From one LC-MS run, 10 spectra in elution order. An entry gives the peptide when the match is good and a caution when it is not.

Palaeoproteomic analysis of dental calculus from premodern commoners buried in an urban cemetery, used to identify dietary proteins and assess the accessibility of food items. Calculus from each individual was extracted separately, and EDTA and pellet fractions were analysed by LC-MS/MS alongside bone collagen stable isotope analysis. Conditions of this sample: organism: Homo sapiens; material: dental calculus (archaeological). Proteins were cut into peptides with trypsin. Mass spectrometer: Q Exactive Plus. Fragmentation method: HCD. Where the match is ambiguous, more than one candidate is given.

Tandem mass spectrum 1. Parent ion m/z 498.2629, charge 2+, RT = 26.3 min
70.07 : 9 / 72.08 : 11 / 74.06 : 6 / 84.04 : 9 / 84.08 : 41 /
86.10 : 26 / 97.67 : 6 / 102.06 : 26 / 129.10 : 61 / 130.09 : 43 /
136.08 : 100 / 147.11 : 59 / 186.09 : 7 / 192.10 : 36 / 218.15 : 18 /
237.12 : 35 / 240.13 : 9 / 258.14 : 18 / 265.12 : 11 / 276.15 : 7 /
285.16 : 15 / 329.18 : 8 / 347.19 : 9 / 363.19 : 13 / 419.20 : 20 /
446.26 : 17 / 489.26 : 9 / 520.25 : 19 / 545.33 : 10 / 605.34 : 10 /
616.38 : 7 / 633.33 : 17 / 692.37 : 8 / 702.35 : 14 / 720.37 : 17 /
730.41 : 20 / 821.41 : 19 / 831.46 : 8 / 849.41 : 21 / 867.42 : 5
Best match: RFN(+0.98)TLSEK - 98%
Labelled peaks:
70.07 : 9 (?) / 72.08 : 11 (?) / 74.06 : 6 (imm. T) / 84.04 : 9 (imm. E-H2O) / 84.08 : 41 (imm. K-NH3) /
86.10 : 26 (imm. L/I) / 97.67 : 6 (?) / 102.06 : 26 (imm. E) / 129.10 : 61 (y(1)-H2O) / 130.09 : 43 (y(1)-NH3) /
136.08 : 100 (?) / 147.11 : 59 (y(1)) / 186.09 : 7 (?) / 192.10 : 36 (?) / 218.15 : 18 (?) /
237.12 : 35 (?) / 240.13 : 9 (?) / 258.14 : 18 (y(2)-H2O) / 265.12 : 11 (?) / 276.15 : 7 (y(2)) /
285.16 : 15 (?) / 329.18 : 8 (?) / 347.19 : 9 (?) / 363.19 : 13 (y(3)) / 419.20 : 20 (b(3)) /
446.26 : 17 (?) / 489.26 : 9 (p-H2O^2) / 520.25 : 19 (b(4)) / 545.33 : 10 (?) / 605.34 : 10 (a(5)) /
616.38 : 7 (?) / 633.33 : 17 (b(5)) / 692.37 : 8 (a(6)) / 702.35 : 14 (b(6)-H2O) / 720.37 : 17 (b(6)) /
730.41 : 20 (?) / 821.41 : 19 (a(7)) / 831.46 : 8 (?) / 849.41 : 21 (b(7)) / 867.42 : 5 (?)

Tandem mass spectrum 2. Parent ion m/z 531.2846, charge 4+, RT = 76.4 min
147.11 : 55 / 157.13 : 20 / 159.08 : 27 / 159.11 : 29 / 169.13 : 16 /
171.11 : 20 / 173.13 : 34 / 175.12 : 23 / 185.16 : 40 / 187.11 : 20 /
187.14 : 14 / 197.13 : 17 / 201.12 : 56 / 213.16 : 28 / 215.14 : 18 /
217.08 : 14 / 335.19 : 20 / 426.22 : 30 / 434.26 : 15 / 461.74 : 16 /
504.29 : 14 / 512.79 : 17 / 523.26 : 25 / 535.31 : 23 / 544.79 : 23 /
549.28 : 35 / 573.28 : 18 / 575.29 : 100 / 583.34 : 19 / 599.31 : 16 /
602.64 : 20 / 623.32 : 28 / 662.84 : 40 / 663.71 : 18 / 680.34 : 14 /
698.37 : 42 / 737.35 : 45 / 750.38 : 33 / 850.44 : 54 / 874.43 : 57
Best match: VRFGDPRPGDVAGVYTVSTK via the M+1 peak - 90%
Labelled peaks:
147.11 : 55 (y(1)) / 157.13 : 20 (?) / 159.08 : 27 (?) / 159.11 : 29 (?) / 169.13 : 16 (?) /
171.11 : 20 (?) / 173.13 : 34 (?) / 175.12 : 23 (?) / 185.16 : 40 (?) / 187.11 : 20 (?) /
187.14 : 14 (?) / 197.13 : 17 (?) / 201.12 : 56 (?) / 213.16 : 28 (?) / 215.14 : 18 (?) /
217.08 : 14 (?) / 335.19 : 20 (y(3)) / 426.22 : 30 (?) / 434.26 : 15 (y(4)) / 461.74 : 16 (?) /
504.29 : 14 (?) / 512.79 : 17 (?) / 523.26 : 25 (int(PRPGD)) / 535.31 : 23 (y(5)) / 544.79 : 23 (?) /
549.28 : 35 (b(10)^2) / 573.28 : 18 (?) / 575.29 : 100 (b(5)) / 583.34 : 19 (?) / 599.31 : 16 (?) /
602.64 : 20 (?) / 623.32 : 28 (?) / 662.84 : 40 (b(13)^2) / 663.71 : 18 (?) / 680.34 : 14 (?) /
698.37 : 42 (y(6)) / 737.35 : 45 (?) / 750.38 : 33 (?) / 850.44 : 54 (?) / 874.43 : 57 (?)

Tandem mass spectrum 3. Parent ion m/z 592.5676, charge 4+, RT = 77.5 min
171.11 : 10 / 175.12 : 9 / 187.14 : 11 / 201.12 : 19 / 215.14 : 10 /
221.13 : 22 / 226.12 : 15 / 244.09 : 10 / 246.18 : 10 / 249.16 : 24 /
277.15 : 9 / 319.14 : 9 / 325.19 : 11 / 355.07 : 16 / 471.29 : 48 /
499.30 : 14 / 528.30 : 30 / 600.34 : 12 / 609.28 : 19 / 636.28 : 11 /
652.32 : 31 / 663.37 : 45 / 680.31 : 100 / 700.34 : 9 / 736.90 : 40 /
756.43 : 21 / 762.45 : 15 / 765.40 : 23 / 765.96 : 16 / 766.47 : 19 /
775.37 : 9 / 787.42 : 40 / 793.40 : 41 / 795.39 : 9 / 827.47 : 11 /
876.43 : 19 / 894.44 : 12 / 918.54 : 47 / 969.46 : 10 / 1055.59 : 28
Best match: GRYMTALTFGNVHGVYKPGAVK via the M+1 peak - 90%
Labelled peaks:
171.11 : 10 (int(AV)) / 175.12 : 9 (?) / 187.14 : 11 (int(LT-CO)) / 201.12 : 19 (?) / 215.14 : 10 (int(LT)) /
221.13 : 22 (?) / 226.12 : 15 (int(PGA)) / 244.09 : 10 (?) / 246.18 : 10 (y(2)) / 249.16 : 24 (?) /
277.15 : 9 (?) / 319.14 : 9 (int(FGN)) / 325.19 : 11 (int(PGAV)) / 355.07 : 16 (?) / 471.29 : 48 (y(5)) /
499.30 : 14 (?) / 528.30 : 30 (y(10)^2) / 600.34 : 12 (?) / 609.28 : 19 (b(5)) / 636.28 : 11 (?) /
652.32 : 31 (a(6)) / 663.37 : 45 (y(13)^2) / 680.31 : 100 (b(6)) / 700.34 : 9 (?) / 736.90 : 40 (y(14)^2) /
756.43 : 21 (?) / 762.45 : 15 (y(7)) / 765.40 : 23 (a(7)) / 765.96 : 16 (?) / 766.47 : 19 (?) /
775.37 : 9 (?) / 787.42 : 40 (y(15)^2) / 793.40 : 41 (b(7)) / 795.39 : 9 (?) / 827.47 : 11 (?) /
876.43 : 19 (b(8)-H2O) / 894.44 : 12 (b(8)) / 918.54 : 47 (y(9)) / 969.46 : 10 (?) / 1055.59 : 28 (y(10))

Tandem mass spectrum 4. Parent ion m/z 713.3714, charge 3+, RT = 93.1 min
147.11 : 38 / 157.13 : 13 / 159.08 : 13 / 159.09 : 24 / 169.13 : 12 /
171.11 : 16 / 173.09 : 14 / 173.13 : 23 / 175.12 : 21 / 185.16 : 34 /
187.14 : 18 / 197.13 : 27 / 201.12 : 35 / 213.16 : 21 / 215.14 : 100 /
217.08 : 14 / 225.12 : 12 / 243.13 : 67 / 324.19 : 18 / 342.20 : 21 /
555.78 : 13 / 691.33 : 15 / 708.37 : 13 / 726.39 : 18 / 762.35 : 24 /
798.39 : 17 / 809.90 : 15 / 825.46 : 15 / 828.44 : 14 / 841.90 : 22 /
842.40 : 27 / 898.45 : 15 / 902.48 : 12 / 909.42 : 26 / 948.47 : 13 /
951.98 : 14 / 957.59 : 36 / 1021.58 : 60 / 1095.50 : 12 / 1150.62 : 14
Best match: EIVLSSENDEPVVM(+15.99)YLRK via the M+1 peak - 90%
Labelled peaks:
147.11 : 38 (y(1)) / 157.13 : 13 (?) / 159.08 : 13 (?) / 159.09 : 24 (?) / 169.13 : 12 (int(PV-CO)) /
171.11 : 16 (?) / 173.09 : 14 (?) / 173.13 : 23 (int(LS-CO)) / 175.12 : 21 (?) / 185.16 : 34 (int(IV-CO)) /
187.14 : 18 (?) / 197.13 : 27 (int(PV)) / 201.12 : 35 (int(LS)) / 213.16 : 21 (int(IV)) / 215.14 : 100 (a(2)) /
217.08 : 14 (int(SE)) / 225.12 : 12 (b(2)-H2O) / 243.13 : 67 (b(2)) / 324.19 : 18 (b(3)-H2O) / 342.20 : 21 (b(3)) /
555.78 : 13 (?) / 691.33 : 15 (?) / 708.37 : 13 (?) / 726.39 : 18 (y(5)) / 762.35 : 24 (?) /
798.39 : 17 (y(13)^2) / 809.90 : 15 (y(14)-CH4SO^2) / 825.46 : 15 (y(6)) / 828.44 : 14 (?) / 841.90 : 22 (y(14)^2) /
842.40 : 27 (y(14)^2 13C) / 898.45 : 15 (y(15)^2) / 902.48 : 12 (?) / 909.42 : 26 (?) / 948.47 : 13 (?) /
951.98 : 14 (?) / 957.59 : 36 (?) / 1021.58 : 60 (y(8)) / 1095.50 : 12 (?) / 1150.62 : 14 (y(9))

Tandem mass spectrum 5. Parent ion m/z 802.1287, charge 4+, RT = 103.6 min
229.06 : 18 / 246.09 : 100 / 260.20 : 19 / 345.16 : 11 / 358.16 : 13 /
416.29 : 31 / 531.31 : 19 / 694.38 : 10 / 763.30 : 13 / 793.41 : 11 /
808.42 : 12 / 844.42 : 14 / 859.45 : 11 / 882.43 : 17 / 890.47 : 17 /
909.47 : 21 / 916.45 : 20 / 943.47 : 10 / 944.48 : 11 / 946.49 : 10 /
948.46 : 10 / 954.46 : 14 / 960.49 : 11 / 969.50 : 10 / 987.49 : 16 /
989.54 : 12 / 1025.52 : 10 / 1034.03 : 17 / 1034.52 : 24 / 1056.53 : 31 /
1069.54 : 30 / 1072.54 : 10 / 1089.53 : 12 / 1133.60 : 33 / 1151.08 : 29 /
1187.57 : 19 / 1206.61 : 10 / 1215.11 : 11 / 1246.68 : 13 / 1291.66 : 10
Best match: MNVDTDTQYAFTR(+14.02)PVAGHMFTNYDGVLK - 80%; anything else - 20%
Labelled peaks:
229.06 : 18 (b(2)-NH3) / 246.09 : 100 (b(2)) / 260.20 : 19 (y(2)) / 345.16 : 11 (b(3)) / 358.16 : 13 (?) /
416.29 : 31 (y(4)) / 531.31 : 19 (y(5)) / 694.38 : 10 (y(6)) / 763.30 : 13 (?) / 793.41 : 11 (?) /
808.42 : 12 (y(7)) / 844.42 : 14 (?) / 859.45 : 11 (?) / 882.43 : 17 (y(23)^3) / 890.47 : 17 (?) /
909.47 : 21 (y(8)) / 916.45 : 20 (?) / 943.47 : 10 (?) / 944.48 : 11 (?) / 946.49 : 10 (?) /
948.46 : 10 (?) / 954.46 : 14 (y(25)^3) / 960.49 : 11 (y(17)^2) / 969.50 : 10 (?) / 987.49 : 16 (?) /
989.54 : 12 (?) / 1025.52 : 10 (?) / 1034.03 : 17 (y(18)^2) / 1034.52 : 24 (y(18)^2 13C) / 1056.53 : 31 (y(9)) /
1069.54 : 30 (y(19)^2) / 1072.54 : 10 (?) / 1089.53 : 12 (?) / 1133.60 : 33 (?) / 1151.08 : 29 (y(20)^2) /
1187.57 : 19 (y(10)) / 1206.61 : 10 (?) / 1215.11 : 11 (y(21)^2) / 1246.68 : 13 (?) / 1291.66 : 10 (?)

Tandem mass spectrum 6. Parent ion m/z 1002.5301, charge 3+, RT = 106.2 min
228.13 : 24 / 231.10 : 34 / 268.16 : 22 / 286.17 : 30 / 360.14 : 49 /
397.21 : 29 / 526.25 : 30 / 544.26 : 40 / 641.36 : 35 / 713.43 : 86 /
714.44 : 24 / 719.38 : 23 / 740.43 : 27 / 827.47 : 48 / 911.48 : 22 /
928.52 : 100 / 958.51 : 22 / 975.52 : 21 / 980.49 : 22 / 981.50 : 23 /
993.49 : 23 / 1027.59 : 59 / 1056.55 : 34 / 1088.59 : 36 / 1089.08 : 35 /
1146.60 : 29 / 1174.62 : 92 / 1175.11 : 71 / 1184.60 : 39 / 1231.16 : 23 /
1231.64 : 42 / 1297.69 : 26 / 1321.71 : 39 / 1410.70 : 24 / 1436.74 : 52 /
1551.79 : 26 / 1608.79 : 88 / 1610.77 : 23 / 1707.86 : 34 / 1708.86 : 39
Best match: ALTEEIGDKVQIVGDDFFVTNPERLAK via the M+1 peak - 99%
Labelled peaks:
228.13 : 24 (int(VQ)) / 231.10 : 34 (int(TE)) / 268.16 : 22 (b(3)-H2O) / 286.17 : 30 (b(3)) / 360.14 : 49 (int(TEE)) /
397.21 : 29 (b(4)-H2O) / 526.25 : 30 (b(5)-H2O) / 544.26 : 40 (b(5)) / 641.36 : 35 (?) / 713.43 : 86 (y(6)) /
714.44 : 24 (?) / 719.38 : 23 (?) / 740.43 : 27 (?) / 827.47 : 48 (y(7)) / 911.48 : 22 (y(8)-NH3) /
928.52 : 100 (y(8)) / 958.51 : 22 (?) / 975.52 : 21 (?) / 980.49 : 22 (b(18)-H2O^2) / 981.50 : 23 (?) /
993.49 : 23 (?) / 1027.59 : 59 (y(9)) / 1056.55 : 34 (b(10)) / 1088.59 : 36 (y(19)^2) / 1089.08 : 35 (?) /
1146.60 : 29 (?) / 1174.62 : 92 (y(21)^2) / 1175.11 : 71 (?) / 1184.60 : 39 (b(11)) / 1231.16 : 23 (y(22)^2) /
1231.64 : 42 (?) / 1297.69 : 26 (b(12)) / 1321.71 : 39 (y(11)) / 1410.70 : 24 (y(25)^2) / 1436.74 : 52 (y(12)) /
1551.79 : 26 (y(13)) / 1608.79 : 88 (y(14)) / 1610.77 : 23 (?) / 1707.86 : 34 (y(15)) / 1708.86 : 39 (y(15) 13C)

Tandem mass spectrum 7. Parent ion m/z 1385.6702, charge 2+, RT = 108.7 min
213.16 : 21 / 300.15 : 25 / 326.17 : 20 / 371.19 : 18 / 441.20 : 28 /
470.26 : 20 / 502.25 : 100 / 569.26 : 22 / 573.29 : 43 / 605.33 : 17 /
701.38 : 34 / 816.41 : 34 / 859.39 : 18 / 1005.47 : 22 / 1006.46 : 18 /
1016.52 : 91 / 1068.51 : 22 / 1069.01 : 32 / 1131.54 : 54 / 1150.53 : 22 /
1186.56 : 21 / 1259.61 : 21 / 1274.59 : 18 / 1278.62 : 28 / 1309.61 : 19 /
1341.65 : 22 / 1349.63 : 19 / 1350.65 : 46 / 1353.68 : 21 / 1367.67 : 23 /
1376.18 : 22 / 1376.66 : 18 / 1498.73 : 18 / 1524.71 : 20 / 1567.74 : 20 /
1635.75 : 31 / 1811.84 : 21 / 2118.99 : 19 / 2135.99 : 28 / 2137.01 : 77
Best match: VLADAYPDLN(+0.98)QAFAFDSIDKAPEEK via the M+2 peak - 60%; VLADAYPDLNQ(+0.98)AFAFDSIDKAPEEK via the M+2 peak - 30%
Labelled peaks for the leading candidate:
213.16 : 21 (b(2)) / 300.15 : 25 (int(LAD)) / 326.17 : 20 (int(PDL)) / 371.19 : 18 (int(LADA)) / 441.20 : 28 (int(PDLN(+0.98))) /
470.26 : 20 (b(5)) / 502.25 : 100 (y(4)) / 569.26 : 22 (?) / 573.29 : 43 (y(5)) / 605.33 : 17 (?) /
701.38 : 34 (y(6)) / 816.41 : 34 (y(7)) / 859.39 : 18 (?) / 1005.47 : 22 (?) / 1006.46 : 18 (?) /
1016.52 : 91 (y(9)) / 1068.51 : 22 (y(19)^2) / 1069.01 : 32 (y(19)^2 13C) / 1131.54 : 54 (y(10)) / 1150.53 : 22 (?) /
1186.56 : 21 (?) / 1259.61 : 21 (?) / 1274.59 : 18 (?) / 1278.62 : 28 (y(11)) / 1309.61 : 19 (?) /
1341.65 : 22 (?) / 1349.63 : 19 (y(12)) / 1350.65 : 46 (?) / 1353.68 : 21 (?) / 1367.67 : 23 (?) /
1376.18 : 22 (p-NH3^2) / 1376.66 : 18 (?) / 1498.73 : 18 (?) / 1524.71 : 20 (?) / 1567.74 : 20 (y(14)) /
1635.75 : 31 (?) / 1811.84 : 21 (?) / 2118.99 : 19 (y(19)-NH3) / 2135.99 : 28 (y(19)) / 2137.01 : 77 (y(19) 13C)

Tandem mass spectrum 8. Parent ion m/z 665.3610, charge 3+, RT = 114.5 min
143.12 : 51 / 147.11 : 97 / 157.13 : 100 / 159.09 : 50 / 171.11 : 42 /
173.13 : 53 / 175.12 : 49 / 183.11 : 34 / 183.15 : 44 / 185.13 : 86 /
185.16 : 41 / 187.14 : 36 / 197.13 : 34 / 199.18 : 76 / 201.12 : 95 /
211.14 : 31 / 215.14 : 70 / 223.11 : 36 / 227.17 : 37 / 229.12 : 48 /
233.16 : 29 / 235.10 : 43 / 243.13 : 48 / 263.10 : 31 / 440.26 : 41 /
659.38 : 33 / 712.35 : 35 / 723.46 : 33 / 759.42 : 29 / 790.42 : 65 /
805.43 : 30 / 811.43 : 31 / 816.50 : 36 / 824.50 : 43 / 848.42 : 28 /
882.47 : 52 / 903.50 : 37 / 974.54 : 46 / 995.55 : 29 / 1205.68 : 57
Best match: IAIDTSDAPLLAVAHDLEK via the M+2 peak - 90%
Labelled peaks:
143.12 : 51 (?) / 147.11 : 97 (y(1)) / 157.13 : 100 (a(2)) / 159.09 : 50 (?) / 171.11 : 42 (?) /
173.13 : 53 (?) / 175.12 : 49 (?) / 183.11 : 34 (?) / 183.15 : 44 (?) / 185.13 : 86 (b(2)) /
185.16 : 41 (?) / 187.14 : 36 (?) / 197.13 : 34 (?) / 199.18 : 76 (?) / 201.12 : 95 (?) /
211.14 : 31 (?) / 215.14 : 70 (?) / 223.11 : 36 (?) / 227.17 : 37 (?) / 229.12 : 48 (?) /
233.16 : 29 (?) / 235.10 : 43 (?) / 243.13 : 48 (?) / 263.10 : 31 (?) / 440.26 : 41 (?) /
659.38 : 33 (?) / 712.35 : 35 (y(6)) / 723.46 : 33 (?) / 759.42 : 29 (?) / 790.42 : 65 (y(15)^2) /
805.43 : 30 (?) / 811.43 : 31 (y(7)) / 816.50 : 36 (?) / 824.50 : 43 (?) / 848.42 : 28 (?) /
882.47 : 52 (y(8)) / 903.50 : 37 (?) / 974.54 : 46 (?) / 995.55 : 29 (y(9)) / 1205.68 : 57 (y(11))

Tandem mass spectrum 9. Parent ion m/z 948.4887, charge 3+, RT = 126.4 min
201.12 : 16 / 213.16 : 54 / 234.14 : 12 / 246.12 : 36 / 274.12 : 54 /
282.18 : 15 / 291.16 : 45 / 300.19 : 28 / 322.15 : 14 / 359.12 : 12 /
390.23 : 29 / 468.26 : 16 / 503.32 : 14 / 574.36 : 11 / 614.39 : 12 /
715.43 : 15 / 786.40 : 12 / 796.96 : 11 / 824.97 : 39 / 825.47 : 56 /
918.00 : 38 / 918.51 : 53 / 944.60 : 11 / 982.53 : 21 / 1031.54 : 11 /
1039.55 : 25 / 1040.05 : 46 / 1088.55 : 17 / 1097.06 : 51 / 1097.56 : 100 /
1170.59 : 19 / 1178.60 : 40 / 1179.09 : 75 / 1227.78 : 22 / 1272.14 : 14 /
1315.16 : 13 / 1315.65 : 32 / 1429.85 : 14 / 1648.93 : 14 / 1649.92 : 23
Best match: VLSWYDNEWGYSN(+0.98)ALVRLTALVGSK via the M+1 peak - 40%; VLSWYDN(+0.98)EWGYSNALVRLTALVGSK via the M+1 peak - 25%; VLSWYDNEWGYSNALVRLTALVGSK via the M+2 peak - 20%
The 1 Da shift has two readings: isotope or deamidation.
Labelled peaks for the leading candidate:
201.12 : 16 (int(LS)) / 213.16 : 54 (b(2)) / 234.14 : 12 (y(2)) / 246.12 : 36 (int(SW-CO)) / 274.12 : 54 (int(SW)) /
282.18 : 15 (b(3)-H2O) / 291.16 : 45 (y(3)) / 300.19 : 28 (b(3)) / 322.15 : 14 (?) / 359.12 : 12 (?) /
390.23 : 29 (y(4)) / 468.26 : 16 (b(4)-H2O) / 503.32 : 14 (y(5)) / 574.36 : 11 (y(6)) / 614.39 : 12 (y(12)^2) /
715.43 : 15 (y(14)^2) / 786.40 : 12 (?) / 796.96 : 11 (y(15)^2) / 824.97 : 39 (?) / 825.47 : 56 (y(16)^2) /
918.00 : 38 (?) / 918.51 : 53 (y(17)^2) / 944.60 : 11 (y(9)) / 982.53 : 21 (?) / 1031.54 : 11 (y(19)-NH3^2) /
1039.55 : 25 (?) / 1040.05 : 46 (y(19)^2) / 1088.55 : 17 (y(20)-H2O^2) / 1097.06 : 51 (?) / 1097.56 : 100 (y(20)^2) /
1170.59 : 19 (b(20)^2) / 1178.60 : 40 (?) / 1179.09 : 75 (y(21)^2) / 1227.78 : 22 (y(12)) / 1272.14 : 14 (y(22)^2) /
1315.16 : 13 (?) / 1315.65 : 32 (y(23)^2) / 1429.85 : 14 (y(14)) / 1648.93 : 14 (?) / 1649.92 : 23 (y(16))

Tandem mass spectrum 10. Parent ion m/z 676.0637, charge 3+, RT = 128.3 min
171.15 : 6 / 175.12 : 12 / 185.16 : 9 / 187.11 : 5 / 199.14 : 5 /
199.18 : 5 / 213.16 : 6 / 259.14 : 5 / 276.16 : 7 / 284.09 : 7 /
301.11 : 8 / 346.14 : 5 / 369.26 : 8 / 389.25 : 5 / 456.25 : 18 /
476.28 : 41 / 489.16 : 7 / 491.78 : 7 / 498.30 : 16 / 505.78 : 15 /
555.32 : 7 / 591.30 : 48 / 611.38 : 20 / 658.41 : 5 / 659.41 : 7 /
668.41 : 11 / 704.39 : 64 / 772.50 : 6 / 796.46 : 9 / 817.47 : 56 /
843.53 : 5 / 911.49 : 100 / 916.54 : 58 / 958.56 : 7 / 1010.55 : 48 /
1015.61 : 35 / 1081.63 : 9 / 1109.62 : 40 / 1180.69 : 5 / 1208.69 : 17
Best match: RLVELGQDVVVLLDSITR via the M+1 peak - 99%
Labelled peaks:
171.15 : 6 (int(VV-CO)) / 175.12 : 12 (y(1)) / 185.16 : 9 (int(LV-CO)) / 187.11 : 5 (?) / 199.14 : 5 (int(VV)) /
199.18 : 5 (?) / 213.16 : 6 (int(LV)) / 259.14 : 5 (y(2)-NH3) / 276.16 : 7 (y(2)) / 284.09 : 7 (?) /
301.11 : 8 (int(GQD)) / 346.14 : 5 (?) / 369.26 : 8 (b(3)) / 389.25 : 5 (y(3)) / 456.25 : 18 (b(8)^2) /
476.28 : 41 (y(4)) / 489.16 : 7 (?) / 491.78 : 7 (?) / 498.30 : 16 (b(4)) / 505.78 : 15 (b(9)^2) /
555.32 : 7 (b(10)^2) / 591.30 : 48 (y(5)) / 611.38 : 20 (b(5)) / 658.41 : 5 (?) / 659.41 : 7 (?) /
668.41 : 11 (b(6)) / 704.39 : 64 (y(6)) / 772.50 : 6 (?) / 796.46 : 9 (b(7)) / 817.47 : 56 (y(7)) /
843.53 : 5 (?) / 911.49 : 100 (b(8)) / 916.54 : 58 (y(8)) / 958.56 : 7 (?) / 1010.55 : 48 (b(9)) /
1015.61 : 35 (y(9)) / 1081.63 : 9 (a(10)) / 1109.62 : 40 (b(10)) / 1180.69 : 5 (a(11)) / 1208.69 : 17 (b(11))